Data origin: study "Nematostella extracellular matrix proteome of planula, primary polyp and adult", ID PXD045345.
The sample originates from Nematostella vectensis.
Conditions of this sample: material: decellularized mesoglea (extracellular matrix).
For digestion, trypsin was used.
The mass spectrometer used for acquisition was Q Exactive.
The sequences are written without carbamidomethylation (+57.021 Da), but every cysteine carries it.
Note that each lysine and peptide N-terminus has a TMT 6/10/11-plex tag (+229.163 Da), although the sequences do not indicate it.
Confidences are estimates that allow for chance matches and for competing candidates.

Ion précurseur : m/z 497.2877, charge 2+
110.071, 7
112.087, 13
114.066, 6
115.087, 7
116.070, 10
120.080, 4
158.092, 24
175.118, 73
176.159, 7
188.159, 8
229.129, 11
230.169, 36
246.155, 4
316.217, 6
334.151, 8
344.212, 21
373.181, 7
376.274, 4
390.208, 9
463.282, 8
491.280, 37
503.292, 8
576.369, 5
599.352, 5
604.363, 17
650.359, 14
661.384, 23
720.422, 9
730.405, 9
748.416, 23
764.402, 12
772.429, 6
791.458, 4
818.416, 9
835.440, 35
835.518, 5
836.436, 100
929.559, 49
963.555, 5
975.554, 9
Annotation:
175.118: y1 +R
246.155: y2 +A
390.208: y4 +GS
503.292: y5 +I
650.359: y6 +F
344.212: b1 +N
491.280: b2 +F
604.363: b3 +I
661.384: b4 +G
748.416: b5 +S
158.092: y1-NH3
229.129: y2-NH3
373.181: y4-NH3
730.405: b5-H2O
316.217: a1
463.282: a2
576.369: a3
720.422: a5
112.087: imm R-NH3
120.080: imm F
230.169: whole tag
Sequences that fit:
1. NFIGSAR	very high, 99%
Modifications: only the fixed ones
Formula: C41[13C]4H73N12[15N]O12
Monoisotopic mass: 992.5606 Da
Intensity explained: 55%
Bonds covered: 6 of 6
Protein's organism: Nematostella vectensis
Precursor neutral mass: 992.561 Da